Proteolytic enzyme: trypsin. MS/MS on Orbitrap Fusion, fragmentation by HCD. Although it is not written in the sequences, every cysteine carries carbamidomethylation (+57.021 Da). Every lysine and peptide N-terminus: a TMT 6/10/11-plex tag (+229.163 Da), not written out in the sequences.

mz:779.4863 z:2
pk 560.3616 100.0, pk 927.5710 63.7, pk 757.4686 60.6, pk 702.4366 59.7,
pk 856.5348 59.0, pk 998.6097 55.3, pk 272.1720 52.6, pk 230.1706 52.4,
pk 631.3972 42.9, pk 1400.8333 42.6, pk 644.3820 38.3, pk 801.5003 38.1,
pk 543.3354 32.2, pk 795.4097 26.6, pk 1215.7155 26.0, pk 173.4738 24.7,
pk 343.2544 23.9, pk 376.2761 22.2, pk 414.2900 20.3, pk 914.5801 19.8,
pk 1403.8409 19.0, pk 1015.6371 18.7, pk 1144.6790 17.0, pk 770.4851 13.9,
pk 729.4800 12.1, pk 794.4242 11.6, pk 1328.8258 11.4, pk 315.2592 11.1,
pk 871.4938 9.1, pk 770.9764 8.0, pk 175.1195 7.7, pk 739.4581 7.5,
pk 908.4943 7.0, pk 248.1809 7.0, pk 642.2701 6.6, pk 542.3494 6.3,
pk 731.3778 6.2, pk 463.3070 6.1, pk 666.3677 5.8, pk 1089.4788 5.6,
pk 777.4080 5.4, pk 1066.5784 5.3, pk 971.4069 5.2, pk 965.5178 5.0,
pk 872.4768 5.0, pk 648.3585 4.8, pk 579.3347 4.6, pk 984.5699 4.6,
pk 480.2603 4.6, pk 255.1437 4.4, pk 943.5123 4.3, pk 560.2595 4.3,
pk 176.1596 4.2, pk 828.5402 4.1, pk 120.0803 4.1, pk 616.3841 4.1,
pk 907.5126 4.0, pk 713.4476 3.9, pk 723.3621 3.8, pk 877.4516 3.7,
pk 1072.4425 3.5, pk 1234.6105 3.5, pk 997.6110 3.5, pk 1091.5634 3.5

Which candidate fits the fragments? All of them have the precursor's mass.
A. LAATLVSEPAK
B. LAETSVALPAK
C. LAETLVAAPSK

Answer: C

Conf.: firm, 99%
Explained peaks: y1 376.2761, y2 463.3070, y3 560.3616, y4 631.3972, y5 702.4366, y6 801.5003, y7 914.5801, y8 1015.6371, y9 1144.6790, y10 1215.7155, b1 343.2544, b2 414.2900, b3 543.3354, b4 644.3820, b5 757.4686, b6 856.5348, b7 927.5710, b8 998.6097, y3-H2O 542.3494, b5-H2O 739.4581, a1 315.2592, a4 616.3841, a6 828.5402, prec-H2O 2+ 770.4851, prec-NH3 2+ 770.9764, cleaved tag 230.1706